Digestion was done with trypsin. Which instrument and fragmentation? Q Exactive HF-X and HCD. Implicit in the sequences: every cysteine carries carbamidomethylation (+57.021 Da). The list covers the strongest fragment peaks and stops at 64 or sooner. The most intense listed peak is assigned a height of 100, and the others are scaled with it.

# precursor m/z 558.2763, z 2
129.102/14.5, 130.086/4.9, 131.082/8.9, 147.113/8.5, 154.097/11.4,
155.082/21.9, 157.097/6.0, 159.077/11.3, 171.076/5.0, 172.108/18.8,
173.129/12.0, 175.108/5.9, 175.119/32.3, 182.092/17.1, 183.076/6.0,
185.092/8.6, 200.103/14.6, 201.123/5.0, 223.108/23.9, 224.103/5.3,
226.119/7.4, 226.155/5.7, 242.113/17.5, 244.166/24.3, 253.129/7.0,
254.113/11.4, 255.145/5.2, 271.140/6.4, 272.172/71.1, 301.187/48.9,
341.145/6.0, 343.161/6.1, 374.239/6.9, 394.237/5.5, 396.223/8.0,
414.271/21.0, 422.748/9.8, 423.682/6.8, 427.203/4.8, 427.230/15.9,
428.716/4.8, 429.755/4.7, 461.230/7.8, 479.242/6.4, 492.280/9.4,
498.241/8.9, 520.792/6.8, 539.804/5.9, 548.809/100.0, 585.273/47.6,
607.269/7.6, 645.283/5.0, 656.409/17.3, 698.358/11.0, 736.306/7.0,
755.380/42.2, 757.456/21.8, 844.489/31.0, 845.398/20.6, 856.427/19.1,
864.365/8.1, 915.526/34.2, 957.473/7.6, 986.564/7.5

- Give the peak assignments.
  y1 +R = 175.119; y3 +HD = 427.203; y4 +A = 498.241; y5 +S = 585.273; y6 +I = 698.358; y7 +G = 755.380; y8 +T = 856.427; y8²⁺ = 428.716; y9 +T = 957.473; y9²⁺ = 479.242; b2 +GT = 159.077; b3-H2O = 242.113; b4-H2O = 343.161; a2 = 131.082

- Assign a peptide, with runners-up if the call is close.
  GTTTGISAHDR (99%)

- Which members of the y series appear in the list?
  y1, y3, y4, y5, y6, y7, y8 and y9.

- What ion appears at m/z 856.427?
  Assignment for m/z 856.427: y8, i.e. the last 8 residues (TGISAHDR), charge 1+.

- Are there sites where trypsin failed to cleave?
  No missed cleavages.

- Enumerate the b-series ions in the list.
  b2.